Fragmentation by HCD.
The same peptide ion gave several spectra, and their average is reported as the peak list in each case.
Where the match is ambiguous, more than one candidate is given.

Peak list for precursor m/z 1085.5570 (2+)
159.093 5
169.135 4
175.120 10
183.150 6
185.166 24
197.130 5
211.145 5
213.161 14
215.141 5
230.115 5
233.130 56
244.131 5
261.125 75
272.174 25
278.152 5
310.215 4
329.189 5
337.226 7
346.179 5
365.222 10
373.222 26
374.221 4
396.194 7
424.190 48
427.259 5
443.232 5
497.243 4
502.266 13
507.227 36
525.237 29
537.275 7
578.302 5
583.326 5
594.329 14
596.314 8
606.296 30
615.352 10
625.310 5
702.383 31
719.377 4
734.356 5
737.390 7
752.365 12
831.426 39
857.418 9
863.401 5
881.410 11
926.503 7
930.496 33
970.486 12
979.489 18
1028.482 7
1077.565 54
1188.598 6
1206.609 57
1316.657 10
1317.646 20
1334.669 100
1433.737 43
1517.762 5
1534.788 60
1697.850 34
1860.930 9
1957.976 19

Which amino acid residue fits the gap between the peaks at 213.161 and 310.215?
The spacing of 97.054 matches proline (P), whose residue mass is 97.053.

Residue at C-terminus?
Arginine, i.e. R.

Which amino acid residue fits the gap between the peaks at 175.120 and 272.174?
Observed difference: 97.054. Matching residue: proline (P). Residue mass: 97.053.

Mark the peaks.
175.120 (y1 +R) | 272.174 (y2 +P) | 373.222 (y3 +T) | 502.266 (y4 +E) | 615.352 (y5 +L) | 702.383 (y6 +S) | 831.426 (y7 +E) | 930.496 (y8 +V) | 1077.565 (y9 +F) | 1206.609 (y10 +E) | 1334.669 (y11 +Q) | 1433.737 (y12 +V) | 1534.788 (y13 +T) | 1697.850 (y14 +Y) | 1860.930 (y15 +Y) | 1957.976 (y16 +P) | 979.489 (y16^2) | 213.161 (b2 +LV) | 310.215 (b3 +P) | 737.390 (b6 +YYT) | 1188.598 (y10-H2O) | 1316.657 (y11-H2O) | 1317.646 (y11-NH3) | 1517.762 (y13-NH3) | 970.486 (y16-H2O^2) | 719.377 (b6-H2O) | 185.166 (a2) | 169.135 (int. VP-CO) | 197.130 (int. VP) | 233.130 (int. PY-CO) | 261.125 (int. PY) | 329.189 (int. TVQ) | 424.190 (int. PYY) | 525.237 (int. PYYT) | 752.365 (int. PYYTVQ) | 374.221 (y3 13C)

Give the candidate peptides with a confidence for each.
1. LVPYYTVQEFVESLETPR (high)

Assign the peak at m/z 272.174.
For m/z 272.174, the assignment is y2: the last 2 residues (PR), charge 1+.

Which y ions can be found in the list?
y1, y2, y3, y4, y5, y6, y7, y8, y9, y10, y11, y12, y13, y14, y15 and y16.